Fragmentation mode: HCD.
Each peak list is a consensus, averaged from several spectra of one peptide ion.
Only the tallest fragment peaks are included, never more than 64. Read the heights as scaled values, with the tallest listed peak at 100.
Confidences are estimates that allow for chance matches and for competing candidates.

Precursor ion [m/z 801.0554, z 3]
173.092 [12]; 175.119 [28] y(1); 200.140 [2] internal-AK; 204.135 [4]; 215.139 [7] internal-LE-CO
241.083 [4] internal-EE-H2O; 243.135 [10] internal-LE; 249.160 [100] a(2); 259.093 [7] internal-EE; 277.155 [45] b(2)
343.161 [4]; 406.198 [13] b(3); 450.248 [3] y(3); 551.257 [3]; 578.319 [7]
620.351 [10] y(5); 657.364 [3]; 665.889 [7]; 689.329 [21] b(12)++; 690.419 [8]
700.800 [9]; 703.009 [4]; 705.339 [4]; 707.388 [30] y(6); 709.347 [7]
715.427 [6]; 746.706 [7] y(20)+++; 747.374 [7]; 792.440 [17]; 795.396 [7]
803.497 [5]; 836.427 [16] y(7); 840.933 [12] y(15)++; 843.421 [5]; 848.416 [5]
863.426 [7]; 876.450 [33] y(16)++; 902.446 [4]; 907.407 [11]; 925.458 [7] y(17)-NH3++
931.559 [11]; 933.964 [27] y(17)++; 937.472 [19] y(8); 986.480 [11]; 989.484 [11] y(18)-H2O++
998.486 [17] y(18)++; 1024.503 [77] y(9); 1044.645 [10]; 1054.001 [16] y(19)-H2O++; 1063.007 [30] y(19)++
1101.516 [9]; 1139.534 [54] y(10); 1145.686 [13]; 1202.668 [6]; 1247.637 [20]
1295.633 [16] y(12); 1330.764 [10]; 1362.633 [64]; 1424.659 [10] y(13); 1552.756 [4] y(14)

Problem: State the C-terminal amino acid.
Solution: Residue: arginine (R).

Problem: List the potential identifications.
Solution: YLEEN[+0.9840]AKKEGVN[+0.9840]STESGLQFR
Match probability: 99%